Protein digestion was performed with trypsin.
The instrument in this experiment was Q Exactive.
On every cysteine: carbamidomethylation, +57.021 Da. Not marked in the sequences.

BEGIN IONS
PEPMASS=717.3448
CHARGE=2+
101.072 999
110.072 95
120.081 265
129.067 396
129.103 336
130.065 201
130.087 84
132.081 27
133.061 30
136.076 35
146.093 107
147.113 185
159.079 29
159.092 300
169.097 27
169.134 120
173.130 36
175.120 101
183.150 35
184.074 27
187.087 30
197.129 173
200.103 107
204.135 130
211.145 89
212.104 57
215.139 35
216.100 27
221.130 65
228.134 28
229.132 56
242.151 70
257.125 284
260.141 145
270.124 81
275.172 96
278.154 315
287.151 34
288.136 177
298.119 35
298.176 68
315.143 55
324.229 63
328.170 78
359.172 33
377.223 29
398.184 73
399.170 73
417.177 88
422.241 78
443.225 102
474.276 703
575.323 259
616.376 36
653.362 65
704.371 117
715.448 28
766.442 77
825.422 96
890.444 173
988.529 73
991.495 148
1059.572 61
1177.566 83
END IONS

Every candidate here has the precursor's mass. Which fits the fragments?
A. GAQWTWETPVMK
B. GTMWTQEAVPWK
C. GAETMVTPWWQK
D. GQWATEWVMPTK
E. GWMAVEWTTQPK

It's A: GAQWTWETPVMK. Matched ions (b and y): 11 for A, 2 for B, 3 for C, 4 for D and 2 for E.

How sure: secure, 99%
Interpreted peaks: 101.072: a2; 129.067: b2; 129.103: y1-18; 130.087: y1-17; 147.113: y1; 159.092: immonium W; 169.134: int PV-28; 197.129: int PV; 200.103: int AQ; 229.132: a3; 257.125: b3; 260.141: y2-18; 270.124: int WT-18; 278.154: y2; 288.136: int WT; 298.176: int TPV; 328.170: int PVM; 377.223: y3; 399.170: int TWE-18; 417.177: int TWE; 474.276: y4; 575.323: y5; 704.371: y6; 890.444: y7; 991.495: y8; 1177.566: y9